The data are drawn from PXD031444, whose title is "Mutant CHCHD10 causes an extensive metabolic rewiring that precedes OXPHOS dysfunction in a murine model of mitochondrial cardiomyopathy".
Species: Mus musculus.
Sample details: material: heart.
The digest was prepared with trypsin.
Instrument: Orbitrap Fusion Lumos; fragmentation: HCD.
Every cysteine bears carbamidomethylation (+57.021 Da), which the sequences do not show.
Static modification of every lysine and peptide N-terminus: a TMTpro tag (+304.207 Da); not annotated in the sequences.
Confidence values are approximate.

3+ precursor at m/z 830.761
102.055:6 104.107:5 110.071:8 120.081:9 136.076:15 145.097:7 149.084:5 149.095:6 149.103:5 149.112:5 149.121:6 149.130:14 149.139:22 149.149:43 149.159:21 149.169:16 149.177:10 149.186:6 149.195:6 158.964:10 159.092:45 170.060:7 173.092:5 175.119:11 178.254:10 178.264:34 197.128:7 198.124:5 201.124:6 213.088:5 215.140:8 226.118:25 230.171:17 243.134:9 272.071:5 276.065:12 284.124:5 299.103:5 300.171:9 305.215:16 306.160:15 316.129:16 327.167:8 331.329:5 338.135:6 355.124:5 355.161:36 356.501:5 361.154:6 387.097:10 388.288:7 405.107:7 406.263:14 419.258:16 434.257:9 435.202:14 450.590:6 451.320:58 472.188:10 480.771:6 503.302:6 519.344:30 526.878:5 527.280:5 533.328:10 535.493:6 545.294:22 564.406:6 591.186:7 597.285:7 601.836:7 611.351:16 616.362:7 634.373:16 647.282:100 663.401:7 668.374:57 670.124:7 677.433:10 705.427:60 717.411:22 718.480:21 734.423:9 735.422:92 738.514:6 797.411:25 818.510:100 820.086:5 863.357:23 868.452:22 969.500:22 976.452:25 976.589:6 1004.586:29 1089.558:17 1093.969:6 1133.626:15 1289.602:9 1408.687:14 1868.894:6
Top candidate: TLWLWECDITAEGCK
Chance of being right: 99%
Competing matches: none in contention
Formula: C99[13C]14H174N22[15N]4O32S2 | Share of listed intensity explained: 36% | Bond coverage: 13 of 14 | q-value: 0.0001 | Protein's organism: Mus musculus
Peak assignments: y1 at 451.320 | y2 at 611.351 | y3 at 668.374 | y4 at 797.411 | y5 at 868.452 | y6 at 969.500 | b1 at 406.263 | b2 at 519.344 | b3 at 705.427 | b4 at 818.510 | b5 at 1004.586 | b6 at 1133.626 | b8 at 1408.687 | a3 at 677.433 | a5 at 976.589 | int(ECD-H2O) at 387.097 | int(ECD) at 405.107 | int(WECD) at 591.186 | immonium E at 102.055 | immonium W at 159.092 | intact tag at 305.215
Likely co-fragmented peptide: EVTTPQELEALITDPDEMR, charge 3, m/z 831.09; its peaks: y1 at 175.119 | y2 at 306.160 | y3 at 435.202 | b2 at 533.328 | b3 at 634.373 | y5 at 647.282 | b4 at 735.422 | y7 at 863.357 | y11 at 1289.602